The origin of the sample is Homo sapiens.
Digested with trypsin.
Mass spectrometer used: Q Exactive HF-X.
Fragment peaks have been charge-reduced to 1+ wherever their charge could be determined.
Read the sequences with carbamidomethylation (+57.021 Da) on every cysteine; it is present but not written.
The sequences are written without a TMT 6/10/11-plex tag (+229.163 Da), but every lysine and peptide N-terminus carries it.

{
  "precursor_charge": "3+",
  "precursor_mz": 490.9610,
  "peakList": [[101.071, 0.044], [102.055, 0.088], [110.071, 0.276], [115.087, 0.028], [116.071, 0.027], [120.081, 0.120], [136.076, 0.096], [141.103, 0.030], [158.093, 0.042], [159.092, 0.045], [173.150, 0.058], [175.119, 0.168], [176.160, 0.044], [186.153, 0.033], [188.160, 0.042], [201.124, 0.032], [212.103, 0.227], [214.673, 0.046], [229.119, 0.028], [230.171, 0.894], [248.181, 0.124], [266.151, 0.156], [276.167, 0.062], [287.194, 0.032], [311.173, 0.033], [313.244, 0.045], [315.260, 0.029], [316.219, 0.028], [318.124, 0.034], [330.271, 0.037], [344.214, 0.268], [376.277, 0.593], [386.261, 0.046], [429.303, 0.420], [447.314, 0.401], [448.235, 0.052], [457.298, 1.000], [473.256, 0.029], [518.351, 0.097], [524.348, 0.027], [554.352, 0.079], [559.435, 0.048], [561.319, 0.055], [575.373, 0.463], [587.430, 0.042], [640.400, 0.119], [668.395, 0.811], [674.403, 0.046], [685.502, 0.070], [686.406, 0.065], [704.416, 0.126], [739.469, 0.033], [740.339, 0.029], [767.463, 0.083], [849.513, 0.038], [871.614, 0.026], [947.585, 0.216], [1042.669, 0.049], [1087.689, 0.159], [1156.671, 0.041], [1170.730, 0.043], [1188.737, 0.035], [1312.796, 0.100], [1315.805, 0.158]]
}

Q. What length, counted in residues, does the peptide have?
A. Residues: 11.

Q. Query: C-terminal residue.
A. Lysine (K)

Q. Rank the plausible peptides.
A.
1. GGIPNVEGAAK: 0.99

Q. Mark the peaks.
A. {"102.055": "Imm-E", "201.124": "VE-CO internal", "212.103": "PN internal", "229.119": "VE internal", "230.171": "whole tag", "287.194": "b1", "311.173": "PNV internal", "316.219": "a2", "344.214": "b2", "376.277": "y1", "429.303": "a3", "447.314": "y2", "457.298": "b3", "518.351": "y3", "554.352": "b4", "575.373": "y4", "640.400": "a5", "668.395": "b5", "686.406": "y5-H2O", "704.416": "y5", "739.469": "a6", "767.463": "b6"}

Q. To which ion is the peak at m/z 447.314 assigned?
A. Peak m/z 447.314 -> y2: the last 2 residues (AK), charge 1+.

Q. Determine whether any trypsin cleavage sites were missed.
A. No, none.

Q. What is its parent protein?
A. Guanine nucleotide-binding protein-like 3 (GNL3, Q9BVP2), residues 378 to 388.